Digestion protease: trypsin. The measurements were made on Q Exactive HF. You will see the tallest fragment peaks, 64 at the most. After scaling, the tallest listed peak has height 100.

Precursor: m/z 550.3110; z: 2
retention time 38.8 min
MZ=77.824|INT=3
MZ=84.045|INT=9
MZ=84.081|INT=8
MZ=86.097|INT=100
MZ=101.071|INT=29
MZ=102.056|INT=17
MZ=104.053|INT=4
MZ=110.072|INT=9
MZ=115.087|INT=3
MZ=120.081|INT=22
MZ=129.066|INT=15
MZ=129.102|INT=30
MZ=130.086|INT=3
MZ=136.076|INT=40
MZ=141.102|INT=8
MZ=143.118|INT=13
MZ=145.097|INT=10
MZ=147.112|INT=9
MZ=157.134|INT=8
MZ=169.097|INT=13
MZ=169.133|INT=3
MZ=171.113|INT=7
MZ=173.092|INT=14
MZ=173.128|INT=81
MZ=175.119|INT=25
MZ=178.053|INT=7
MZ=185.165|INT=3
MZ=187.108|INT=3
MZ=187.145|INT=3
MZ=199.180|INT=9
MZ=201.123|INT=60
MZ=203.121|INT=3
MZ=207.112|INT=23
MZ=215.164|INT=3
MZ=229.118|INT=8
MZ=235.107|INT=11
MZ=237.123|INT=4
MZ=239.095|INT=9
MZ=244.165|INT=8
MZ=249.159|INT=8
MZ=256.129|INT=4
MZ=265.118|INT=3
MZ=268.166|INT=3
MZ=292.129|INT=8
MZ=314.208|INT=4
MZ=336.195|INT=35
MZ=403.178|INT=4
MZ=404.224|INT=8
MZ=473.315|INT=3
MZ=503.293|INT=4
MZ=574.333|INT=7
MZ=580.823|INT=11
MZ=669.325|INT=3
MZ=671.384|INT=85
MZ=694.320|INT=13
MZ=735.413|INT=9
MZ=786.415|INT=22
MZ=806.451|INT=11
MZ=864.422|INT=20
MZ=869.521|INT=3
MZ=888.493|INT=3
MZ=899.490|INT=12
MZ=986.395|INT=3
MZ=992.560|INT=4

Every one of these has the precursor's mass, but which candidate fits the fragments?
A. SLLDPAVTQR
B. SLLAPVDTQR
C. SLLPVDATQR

Choice A, SLLDPAVTQR.

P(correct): 0.99
Peaks accounted for: 86.097 -> Imm-L/I, 671.384 -> y6, 173.128 -> a2, 201.123 -> b2, 336.195 -> y6(2+), 101.071 -> Imm-Q, 175.119 -> y1, 786.415 -> y7, 143.118 -> AV-CO internal, 169.097 -> PA internal, 899.490 -> y8, 84.045 -> Imm-Q-NH3, 404.224 -> y3, 141.102 -> PA-CO internal, 229.118 -> LD internal, 574.333 -> y5, 171.113 -> AV internal, 503.293 -> y4, 314.208 -> b3, 268.166 -> PAV internal